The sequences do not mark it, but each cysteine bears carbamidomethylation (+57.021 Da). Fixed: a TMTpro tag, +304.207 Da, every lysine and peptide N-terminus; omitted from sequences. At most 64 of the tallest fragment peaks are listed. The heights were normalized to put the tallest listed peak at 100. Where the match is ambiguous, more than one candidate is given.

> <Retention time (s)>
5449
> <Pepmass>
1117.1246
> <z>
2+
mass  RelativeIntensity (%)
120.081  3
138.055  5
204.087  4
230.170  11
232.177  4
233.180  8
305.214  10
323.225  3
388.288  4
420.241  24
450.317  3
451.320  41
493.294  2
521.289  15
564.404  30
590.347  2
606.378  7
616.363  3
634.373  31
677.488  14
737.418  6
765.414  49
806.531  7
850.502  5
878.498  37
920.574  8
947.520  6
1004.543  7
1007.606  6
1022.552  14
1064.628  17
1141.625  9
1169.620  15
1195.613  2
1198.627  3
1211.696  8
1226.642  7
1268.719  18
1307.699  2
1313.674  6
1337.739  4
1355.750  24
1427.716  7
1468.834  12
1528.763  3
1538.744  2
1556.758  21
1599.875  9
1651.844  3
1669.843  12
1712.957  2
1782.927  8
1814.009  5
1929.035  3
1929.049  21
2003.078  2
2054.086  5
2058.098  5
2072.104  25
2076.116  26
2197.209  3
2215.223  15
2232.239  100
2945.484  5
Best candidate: DTLMLSGFGSNEILK
Est. probability: 0.99
Could also be: none
Modified residues: only the fixed ones
Calculated mass: 2232.2321 Da
Explained intensity: 67%
Protein: TBC1 domain family member 17 (Tbc1d17, A6JAS9)
Location: 540-554
Taxon: Rattus norvegicus
Neutral mass: 2232.235 Da
Order not shown by the fragments: none
Labelled peaks: 451.32 is y1; 564.40 is y2; 677.49 is y3; 806.53 is y4; 920.57 is y5; 1007.61 is y6; 1064.63 is y7; 1211.70 is y8; 1268.72 is y9; 1355.75 is y10; 1468.83 is y11; 1599.88 is y12; 1712.96 is y13; 1814.01 is y14; 420.24 is b1; 521.29 is b2; 634.37 is b3; 765.41 is b4; 878.50 is b5; 1022.55 is b7; 1169.62 is b8; 1226.64 is b9; 1313.67 is b10; 1427.72 is b11; 1556.76 is b12; 1669.84 is b13; 1782.93 is b14; 1337.74 is y10-18; 616.36 is b3-18; 947.52 is b6-18; 1004.54 is b7-18; 1538.74 is b12-18; 1651.84 is b13-18; 493.29 is a2; 606.38 is a3; 737.42 is a4; 850.50 is a5; 1141.63 is a8; 1528.76 is a12; 120.08 is immonium F; 305.21 is tag ion

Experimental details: Derived from Rattus norvegicus. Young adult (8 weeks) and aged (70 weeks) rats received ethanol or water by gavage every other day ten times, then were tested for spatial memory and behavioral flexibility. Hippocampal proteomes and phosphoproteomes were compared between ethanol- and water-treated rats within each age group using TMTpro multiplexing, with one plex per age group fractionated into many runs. The sample: material: hippocampus; time: aged (70 weeks old at start); tmt mix: ethanol gavage and water gavage rats; fraction: 8. Protein digestion was performed with trypsin. Acquired on Q Exactive HF.